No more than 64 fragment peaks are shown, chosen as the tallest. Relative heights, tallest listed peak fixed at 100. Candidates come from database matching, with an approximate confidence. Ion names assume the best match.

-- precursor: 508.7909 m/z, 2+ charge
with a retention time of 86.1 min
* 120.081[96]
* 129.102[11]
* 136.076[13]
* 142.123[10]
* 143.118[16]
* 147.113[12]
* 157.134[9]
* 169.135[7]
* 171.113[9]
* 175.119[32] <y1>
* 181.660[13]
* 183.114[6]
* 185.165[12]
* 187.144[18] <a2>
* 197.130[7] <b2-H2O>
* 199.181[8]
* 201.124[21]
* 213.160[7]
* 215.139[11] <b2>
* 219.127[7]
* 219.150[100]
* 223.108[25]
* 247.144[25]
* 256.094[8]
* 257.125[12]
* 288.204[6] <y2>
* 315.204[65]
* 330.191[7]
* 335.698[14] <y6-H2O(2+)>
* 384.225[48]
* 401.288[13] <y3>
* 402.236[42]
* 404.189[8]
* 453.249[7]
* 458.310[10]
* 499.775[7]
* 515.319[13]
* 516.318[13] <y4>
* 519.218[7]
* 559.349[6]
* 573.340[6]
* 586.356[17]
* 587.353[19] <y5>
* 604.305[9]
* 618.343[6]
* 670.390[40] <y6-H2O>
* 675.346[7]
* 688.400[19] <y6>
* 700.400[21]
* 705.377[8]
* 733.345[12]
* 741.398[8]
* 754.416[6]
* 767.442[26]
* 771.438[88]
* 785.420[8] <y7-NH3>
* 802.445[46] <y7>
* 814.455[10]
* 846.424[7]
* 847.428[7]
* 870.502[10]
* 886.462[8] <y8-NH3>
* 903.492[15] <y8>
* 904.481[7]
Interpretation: LTNTADLIR [0.99]
Calculated monoisotopic mass: 1015.5662 Da | Error: +1.0 ppm | Explained intensity: 23% | Backbone bonds with an ion: 8 of 8 | From protein: Ribonucleoside-diphosphate reductase subunit beta nrdF1 (nrdF1, P9WH73) | Residues: 181-189 | Organism: Mycobacterium tuberculosis | Order not fixed by the main ion series: none
Another precursor seems to contribute: FVANALSPAK [z=2] - y1 (147.113); b2 (247.144); y3 (315.204); y4 (402.236); y5 (515.319); y6 (586.356); y7 (700.400); y8 (771.438); y9 (870.502)

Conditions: The biological source of the sample is Mycobacterium tuberculosis H37Rv. Proteins were cut into peptides with trypsin. Measurements were performed with Orbitrap Eclipse as the instrument.